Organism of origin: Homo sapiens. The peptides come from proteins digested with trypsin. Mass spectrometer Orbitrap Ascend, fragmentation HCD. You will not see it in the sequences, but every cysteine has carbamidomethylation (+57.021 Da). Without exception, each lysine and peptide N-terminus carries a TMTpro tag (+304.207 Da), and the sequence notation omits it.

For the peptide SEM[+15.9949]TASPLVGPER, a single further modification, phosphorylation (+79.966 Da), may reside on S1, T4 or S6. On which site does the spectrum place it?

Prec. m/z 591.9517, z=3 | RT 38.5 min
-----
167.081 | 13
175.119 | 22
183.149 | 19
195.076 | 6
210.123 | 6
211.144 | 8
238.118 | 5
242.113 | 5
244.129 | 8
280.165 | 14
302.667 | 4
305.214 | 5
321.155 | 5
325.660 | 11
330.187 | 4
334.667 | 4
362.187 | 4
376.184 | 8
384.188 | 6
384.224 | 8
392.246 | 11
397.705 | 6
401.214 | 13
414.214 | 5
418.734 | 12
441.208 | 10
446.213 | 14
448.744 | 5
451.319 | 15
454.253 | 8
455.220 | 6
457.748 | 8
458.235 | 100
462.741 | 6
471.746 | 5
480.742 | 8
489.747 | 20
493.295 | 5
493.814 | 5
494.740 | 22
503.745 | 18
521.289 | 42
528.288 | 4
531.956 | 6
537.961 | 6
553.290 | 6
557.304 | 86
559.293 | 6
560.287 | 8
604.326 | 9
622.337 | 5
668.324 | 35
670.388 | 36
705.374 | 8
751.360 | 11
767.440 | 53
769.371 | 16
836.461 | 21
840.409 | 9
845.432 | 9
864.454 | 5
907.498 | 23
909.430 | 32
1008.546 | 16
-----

Ion(s) b_4 at 769.371 and b_5 at 840.409: match for S6, no match for T4. For b_2 at 521.289, b_3 at 668.324 and b_4 at 769.371, S6 gives a match and placement on S1 gives none. The site is S6, that is, SEM[+15.9949]TAS[+79.9663]PLVGPER.

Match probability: 0.99
Explained peaks: 458.235 -> y_4 | 557.304 -> y_5 | 767.440 -> y_7 | 521.289 -> b_2 | 670.388 -> y_6 | 668.324 -> b_3 | 909.430 -> b_6-H3PO4 | 907.498 -> y_9-H3PO4 | 175.119 -> y_1 | 836.461 -> y_8-H3PO4 | 183.149 -> internal-PL-CO | 769.371 -> b_4 | 1008.546 -> y_10-H3PO4 | 401.214 -> y_3 | 418.734 -> y_8-H3PO4^2 | 751.360 -> b_4-H2O | 392.246 -> b_1 | 441.208 -> y_4-NH3 | 840.409 -> b_5 | 604.326 -> b_3-CH4SO | 454.253 -> y_9-H3PO4^2 | 705.374 -> b_4-CH4SO | 384.224 -> y_7^2 | 211.144 -> internal-PL | 559.293 -> p-H3PO4^3 | 384.188 -> y_3-NH3 | 305.214 -> cleaved tag | 493.295 -> a_2